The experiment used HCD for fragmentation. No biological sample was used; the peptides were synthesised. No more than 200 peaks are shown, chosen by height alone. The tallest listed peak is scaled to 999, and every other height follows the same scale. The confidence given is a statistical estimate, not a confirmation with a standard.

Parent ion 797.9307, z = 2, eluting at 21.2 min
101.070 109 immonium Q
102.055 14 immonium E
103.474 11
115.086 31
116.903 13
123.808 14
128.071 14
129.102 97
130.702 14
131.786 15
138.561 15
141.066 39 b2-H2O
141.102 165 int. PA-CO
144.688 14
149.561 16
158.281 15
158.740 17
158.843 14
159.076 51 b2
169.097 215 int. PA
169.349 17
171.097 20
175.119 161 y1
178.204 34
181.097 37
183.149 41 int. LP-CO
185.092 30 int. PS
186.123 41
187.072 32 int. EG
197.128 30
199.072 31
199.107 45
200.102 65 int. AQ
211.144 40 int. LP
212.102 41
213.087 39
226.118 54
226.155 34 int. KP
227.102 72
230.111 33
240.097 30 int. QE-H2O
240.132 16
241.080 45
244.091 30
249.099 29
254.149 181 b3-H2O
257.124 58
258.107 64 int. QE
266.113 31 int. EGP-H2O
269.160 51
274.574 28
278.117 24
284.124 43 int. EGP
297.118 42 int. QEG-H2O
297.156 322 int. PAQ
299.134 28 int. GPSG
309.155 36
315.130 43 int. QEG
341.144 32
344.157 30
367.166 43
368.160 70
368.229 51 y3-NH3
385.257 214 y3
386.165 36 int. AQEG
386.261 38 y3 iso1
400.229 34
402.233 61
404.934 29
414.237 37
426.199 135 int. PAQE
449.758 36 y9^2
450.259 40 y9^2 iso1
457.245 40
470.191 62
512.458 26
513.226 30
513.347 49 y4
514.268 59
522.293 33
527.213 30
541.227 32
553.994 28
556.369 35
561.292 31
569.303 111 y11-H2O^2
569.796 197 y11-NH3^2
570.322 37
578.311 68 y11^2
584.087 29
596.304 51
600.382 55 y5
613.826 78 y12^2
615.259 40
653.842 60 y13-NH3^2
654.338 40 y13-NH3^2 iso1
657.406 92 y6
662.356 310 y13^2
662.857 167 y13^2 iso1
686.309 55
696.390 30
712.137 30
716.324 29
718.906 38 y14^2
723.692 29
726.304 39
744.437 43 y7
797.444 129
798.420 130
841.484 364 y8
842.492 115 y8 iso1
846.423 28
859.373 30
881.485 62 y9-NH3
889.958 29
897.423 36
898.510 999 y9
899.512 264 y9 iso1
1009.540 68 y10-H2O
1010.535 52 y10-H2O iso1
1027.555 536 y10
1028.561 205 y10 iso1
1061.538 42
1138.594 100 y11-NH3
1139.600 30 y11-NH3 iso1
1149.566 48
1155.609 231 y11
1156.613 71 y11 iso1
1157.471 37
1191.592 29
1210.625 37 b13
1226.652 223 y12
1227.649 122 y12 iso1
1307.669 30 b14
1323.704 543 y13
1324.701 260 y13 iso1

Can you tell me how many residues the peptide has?
The peptide has 16 residues.

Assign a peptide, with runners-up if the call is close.
GTLPAQEGPSGSKPLR
Posterior probability: 0.99

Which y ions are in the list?
y1, y3, y4, y5, y6, y7, y8, y9, y10, y11, y12, y13 and y14.

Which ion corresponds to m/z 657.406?
m/z 657.406 is assigned as y6, that is, the last 6 residues (GSKPLR), charge 1+.

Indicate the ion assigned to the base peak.
The identity of the m/z 898.510 peak is y9: the last 9 residues (GPSGSKPLR), charge 1+.